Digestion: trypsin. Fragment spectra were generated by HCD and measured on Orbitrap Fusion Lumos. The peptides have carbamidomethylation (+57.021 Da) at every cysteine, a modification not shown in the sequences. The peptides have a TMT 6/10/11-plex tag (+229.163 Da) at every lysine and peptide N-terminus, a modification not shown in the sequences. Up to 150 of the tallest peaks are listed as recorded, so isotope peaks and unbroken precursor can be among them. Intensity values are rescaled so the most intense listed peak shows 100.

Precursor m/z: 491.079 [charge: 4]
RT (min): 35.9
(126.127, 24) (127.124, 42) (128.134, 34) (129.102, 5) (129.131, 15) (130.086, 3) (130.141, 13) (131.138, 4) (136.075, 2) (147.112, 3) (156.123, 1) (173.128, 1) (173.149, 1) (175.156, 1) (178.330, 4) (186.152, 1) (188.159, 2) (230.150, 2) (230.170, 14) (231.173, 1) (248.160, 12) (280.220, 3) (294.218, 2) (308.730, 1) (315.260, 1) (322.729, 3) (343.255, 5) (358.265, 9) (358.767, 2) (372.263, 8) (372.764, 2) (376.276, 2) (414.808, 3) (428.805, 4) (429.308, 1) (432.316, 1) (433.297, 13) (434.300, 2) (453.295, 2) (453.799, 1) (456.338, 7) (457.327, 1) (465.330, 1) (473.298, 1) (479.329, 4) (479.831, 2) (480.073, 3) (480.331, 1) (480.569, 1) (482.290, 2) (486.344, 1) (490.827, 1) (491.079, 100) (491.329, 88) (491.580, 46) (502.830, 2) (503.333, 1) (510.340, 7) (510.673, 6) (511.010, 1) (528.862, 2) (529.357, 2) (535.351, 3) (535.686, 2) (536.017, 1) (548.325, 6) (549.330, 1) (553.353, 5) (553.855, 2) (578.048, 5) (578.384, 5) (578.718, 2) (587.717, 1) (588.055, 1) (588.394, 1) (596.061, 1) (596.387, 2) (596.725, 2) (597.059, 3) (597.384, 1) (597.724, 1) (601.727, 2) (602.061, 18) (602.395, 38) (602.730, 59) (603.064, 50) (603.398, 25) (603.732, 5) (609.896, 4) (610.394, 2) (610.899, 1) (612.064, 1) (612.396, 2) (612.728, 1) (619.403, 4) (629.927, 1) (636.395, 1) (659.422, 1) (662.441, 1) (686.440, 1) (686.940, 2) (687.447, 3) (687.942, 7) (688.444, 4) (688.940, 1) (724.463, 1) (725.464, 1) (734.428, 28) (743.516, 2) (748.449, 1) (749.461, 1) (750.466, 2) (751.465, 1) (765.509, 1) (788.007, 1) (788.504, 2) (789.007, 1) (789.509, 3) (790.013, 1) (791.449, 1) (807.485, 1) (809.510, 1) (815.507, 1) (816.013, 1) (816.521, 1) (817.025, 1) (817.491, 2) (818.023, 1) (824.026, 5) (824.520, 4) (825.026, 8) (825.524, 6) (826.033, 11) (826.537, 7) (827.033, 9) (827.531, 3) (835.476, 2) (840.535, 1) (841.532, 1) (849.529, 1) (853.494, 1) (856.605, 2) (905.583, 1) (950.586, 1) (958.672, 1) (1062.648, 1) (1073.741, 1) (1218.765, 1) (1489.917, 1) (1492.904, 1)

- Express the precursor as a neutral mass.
  That works out to 1960.287 Da: (m/z − 1.00728) × 4.

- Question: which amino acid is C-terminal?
  That is lysine (K).

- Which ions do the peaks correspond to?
  376.276 y1 +K, 433.297 y2 +G, 548.325 y3 +D, 905.583 y4 +K, 453.295 y4 2+, 502.830 y5 2+ +V, 553.353 y6 2+ +T, 609.896 y7 2+ +I, 687.942 y9 2+ +GV, 294.218 b1 2+ +K, 322.729 b2 2+ +G, 743.516 b3 +V, 372.263 b3 2+, 856.605 b4 +I, 428.805 b4 2+, 479.329 b5 2+ +T, 528.862 b6 2+ +V, 510.340 b8 3+ +KD, 358.265 y1-H2O, 491.079 precursor 4+, 230.170 whole tag, 126.127 reporter ion, 127.124 reporter ion, 128.134 reporter ion, 129.131 reporter ion, 130.141 reporter ion, 131.138 reporter ion, 231.173 whole tag isotope, 372.764 b3 2+ isotope, 429.308 b4 2+ isotope, 434.300 y2 isotope, 453.799 y4 2+ isotope, 479.831 b5 2+ isotope, 480.331 b5 2+ 2nd isotope, 491.329 precursor 4+ isotope, 491.580 precursor 4+ 2nd isotope, 503.333 y5 2+ isotope, 510.673 b8 3+ isotope, 511.010 b8 3+ 2nd isotope, 549.330 y3 isotope, 553.855 y6 2+ isotope, 610.394 y7 2+ isotope, 610.899 y7 2+ 2nd isotope, 688.444 y9 2+ isotope, 688.940 y9 2+ 2nd isotope

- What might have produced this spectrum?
  KGVITVKDGK - 99%

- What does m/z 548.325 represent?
  The identity of the m/z 548.325 peak is y3: the last 3 residues (DGK), charge 1+.

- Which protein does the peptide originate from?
  60 kDa heat shock protein, mitochondrial (HSPD1, P10809), residues 196 to 205.

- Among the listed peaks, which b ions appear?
  b1, b2, b3, b4, b5, b6 and b8.

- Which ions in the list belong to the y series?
  y1, y2, y3, y4, y5, y6, y7 and y9.